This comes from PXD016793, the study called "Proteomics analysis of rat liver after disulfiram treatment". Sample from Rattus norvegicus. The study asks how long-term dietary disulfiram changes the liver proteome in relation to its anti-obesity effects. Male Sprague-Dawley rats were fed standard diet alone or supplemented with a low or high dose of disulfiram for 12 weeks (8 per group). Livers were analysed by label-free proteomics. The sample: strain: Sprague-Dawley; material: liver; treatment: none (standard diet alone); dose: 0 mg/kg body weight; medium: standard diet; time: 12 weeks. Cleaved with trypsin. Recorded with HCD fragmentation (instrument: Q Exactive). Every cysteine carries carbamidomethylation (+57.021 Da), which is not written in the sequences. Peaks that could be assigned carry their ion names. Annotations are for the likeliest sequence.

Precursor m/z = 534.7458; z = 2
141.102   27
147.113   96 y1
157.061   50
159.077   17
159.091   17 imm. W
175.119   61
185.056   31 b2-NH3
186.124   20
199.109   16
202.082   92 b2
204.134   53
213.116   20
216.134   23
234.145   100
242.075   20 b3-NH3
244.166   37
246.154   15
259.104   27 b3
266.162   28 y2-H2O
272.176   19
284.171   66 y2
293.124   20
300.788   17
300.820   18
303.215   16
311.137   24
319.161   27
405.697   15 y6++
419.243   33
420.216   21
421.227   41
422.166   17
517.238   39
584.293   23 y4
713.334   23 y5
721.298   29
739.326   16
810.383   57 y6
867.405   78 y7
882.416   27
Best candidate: SNGPENWHK (99%)
Modifications: none
Chemical formula: C46H65N15O15
Mass error: -1.3 ppm
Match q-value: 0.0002
Source protein: Carbonic anhydrase 2 (Ca2, P27139)
Residues: 10-18
Observed mass: 1067.477 Da